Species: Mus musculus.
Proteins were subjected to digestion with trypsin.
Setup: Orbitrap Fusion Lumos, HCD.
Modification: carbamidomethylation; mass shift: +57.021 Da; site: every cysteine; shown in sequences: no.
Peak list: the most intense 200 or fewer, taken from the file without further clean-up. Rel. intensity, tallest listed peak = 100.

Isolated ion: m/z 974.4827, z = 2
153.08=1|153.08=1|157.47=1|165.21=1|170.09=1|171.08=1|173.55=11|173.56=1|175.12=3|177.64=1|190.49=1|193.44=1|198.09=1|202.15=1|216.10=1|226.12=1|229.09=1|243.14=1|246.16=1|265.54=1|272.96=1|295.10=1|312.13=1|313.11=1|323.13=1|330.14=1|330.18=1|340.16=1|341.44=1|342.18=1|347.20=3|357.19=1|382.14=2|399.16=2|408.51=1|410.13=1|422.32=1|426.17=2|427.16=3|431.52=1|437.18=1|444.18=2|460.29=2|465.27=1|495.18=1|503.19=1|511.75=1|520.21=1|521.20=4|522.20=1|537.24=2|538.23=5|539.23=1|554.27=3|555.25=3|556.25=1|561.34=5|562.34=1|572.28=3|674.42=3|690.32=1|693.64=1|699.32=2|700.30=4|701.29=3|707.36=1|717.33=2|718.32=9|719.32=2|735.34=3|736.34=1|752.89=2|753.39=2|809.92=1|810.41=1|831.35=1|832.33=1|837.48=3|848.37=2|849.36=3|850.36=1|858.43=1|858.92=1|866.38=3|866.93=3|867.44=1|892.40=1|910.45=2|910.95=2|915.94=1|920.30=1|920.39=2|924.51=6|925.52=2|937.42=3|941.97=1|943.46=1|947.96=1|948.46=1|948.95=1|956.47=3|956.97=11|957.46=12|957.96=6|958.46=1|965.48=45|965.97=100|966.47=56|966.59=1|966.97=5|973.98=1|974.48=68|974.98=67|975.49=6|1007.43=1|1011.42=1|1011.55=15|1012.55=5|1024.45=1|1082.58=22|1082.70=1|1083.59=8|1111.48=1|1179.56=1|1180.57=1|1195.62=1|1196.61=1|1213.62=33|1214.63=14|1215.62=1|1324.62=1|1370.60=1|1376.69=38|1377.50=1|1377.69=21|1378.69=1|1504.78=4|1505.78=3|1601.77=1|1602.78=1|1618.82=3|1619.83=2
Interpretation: QSNNKYMASSYLTLTAR [secure, 99%]
PTMs: none | Molecular formula: C83H134N24O28S | Calculated monoisotopic mass: 1946.9520 Da | Intensity explained: 85% | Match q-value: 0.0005 | Precursor neutral mass: 1946.951 Da
Fragment assignments: precursor-NH3++ at 965.97, precursor++ at 974.48, precursor++ 13C at 974.98, precursor-NH3++ 13C at 966.47, precursor-H2O++ at 965.48, y(12) at 1376.69, y(11) at 1213.62, y(10) at 1082.58, y(12) 13C at 1377.69, y(9) at 1011.55, y(11) 13C at 1214.63, b(6)-NH3 at 718.32, y(10) 13C at 1083.59, precursor++ 13C2 at 975.49, y(8) at 924.51, y(9) 13C at 1012.55, precursor-NH3++ 13C2 at 966.97, y(5) at 561.34, y(13) at 1504.78, y(6) at 674.42, b(7)-NH3 at 849.36, b(5)-H2O at 554.27, b(5) at 572.28, b(5)-NH3 at 555.25, y(15)++ at 866.93, y(7) at 837.48, b(4)-NH3 at 427.16, y(3) at 347.20, b(6) at 735.34, y(13) 13C at 1505.78, b(7) at 866.38, y(1) at 175.12, y(14) at 1618.82, b(8) at 937.42, y(8) 13C at 925.52, y(13)++ at 752.89, b(6)-NH3 13C at 719.32, y(4) at 460.29, y(13)++ 13C at 753.39, b(6)-H2O at 717.33, b(8)-NH3 at 920.39, y(16)++ 13C at 910.95, b(4)-H2O at 426.17, b(4) at 444.18, y(14) 13C at 1619.83, y(16)++ at 910.45, b(7)-H2O at 848.37, y(15)++ 13C at 867.44, y(2) at 246.16, int(NK) at 243.14, y(12) 13C2 at 1378.69, y(11)-H2O at 1195.62, b(6) 13C at 736.34, b(9)-NH3 at 1007.43, b(14) at 1601.77, b(2) at 216.10, b(9) at 1024.45, b(3) at 330.14, b(3)-H2O at 312.13, y(14)++ at 809.92, y(11) 13C2 at 1215.62, y(3)-NH3 at 330.18, b(7)-NH3 13C at 850.36, y(14)++ 13C at 810.41, int(NNK) at 357.19, b(12)-NH3 at 1370.60, b(3)-NH3 at 313.11, b(2)-H2O at 198.09, b(10) at 1111.48, b(14) 13C at 1602.78, int(NN) at 229.09, b(5)-NH3 13C at 556.25, y(5) 13C at 562.34